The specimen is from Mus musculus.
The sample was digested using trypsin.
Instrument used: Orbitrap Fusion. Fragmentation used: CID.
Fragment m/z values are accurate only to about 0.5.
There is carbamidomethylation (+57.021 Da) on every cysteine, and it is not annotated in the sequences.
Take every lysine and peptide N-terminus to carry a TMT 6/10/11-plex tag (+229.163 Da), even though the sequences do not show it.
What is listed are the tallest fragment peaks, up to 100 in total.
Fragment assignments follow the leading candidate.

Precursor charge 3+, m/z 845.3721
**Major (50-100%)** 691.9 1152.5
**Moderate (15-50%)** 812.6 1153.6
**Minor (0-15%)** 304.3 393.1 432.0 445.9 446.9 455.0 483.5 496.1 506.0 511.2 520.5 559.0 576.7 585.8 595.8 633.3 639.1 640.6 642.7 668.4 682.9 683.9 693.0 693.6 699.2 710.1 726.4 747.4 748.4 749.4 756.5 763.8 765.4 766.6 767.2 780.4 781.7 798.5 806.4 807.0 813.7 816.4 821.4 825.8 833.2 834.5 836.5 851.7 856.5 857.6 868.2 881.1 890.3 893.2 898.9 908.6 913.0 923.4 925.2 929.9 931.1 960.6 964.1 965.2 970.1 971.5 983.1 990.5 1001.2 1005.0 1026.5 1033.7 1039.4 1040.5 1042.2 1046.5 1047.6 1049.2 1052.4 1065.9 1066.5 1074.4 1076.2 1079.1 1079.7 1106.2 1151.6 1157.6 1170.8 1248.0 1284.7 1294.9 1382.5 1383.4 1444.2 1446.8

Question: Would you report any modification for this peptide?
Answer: Reportable modification: yes; phosphorylation on S10 and phosphorylation on S12.

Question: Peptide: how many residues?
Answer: The peptide has 18 residues.

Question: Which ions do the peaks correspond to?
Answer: 304.3 [y2 +ER], 726.4 [y6], 990.5 [y8 +PS[Phospho]], 1382.5 [y11 +PQS[Phospho]], 691.9 [y11^2], 748.4 [y12^2 +I], 857.6 [y14^2 +SM], 908.6 [b5], 1039.4 [b6 +M], 1152.5 [b7 +I], 642.7 [y11-98^2], 1446.8 [b10-98], 812.6 [b11-18^2], 1040.5 [b6 isotope], 1153.6 [b7 isotope], 1383.4 [y11 isotope]

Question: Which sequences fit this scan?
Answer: NWYQSMIPQS[Phospho]PS[Phospho]PPLDER
Chance of being right: 99%
Competing matches: nothing close

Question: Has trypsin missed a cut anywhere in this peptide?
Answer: No, none.

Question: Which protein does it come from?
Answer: Phosphodiesterase (Pde4b, B1AWC9), residues 650 to 667.

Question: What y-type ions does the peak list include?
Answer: y2, y6, y8, y11, y12 and y14.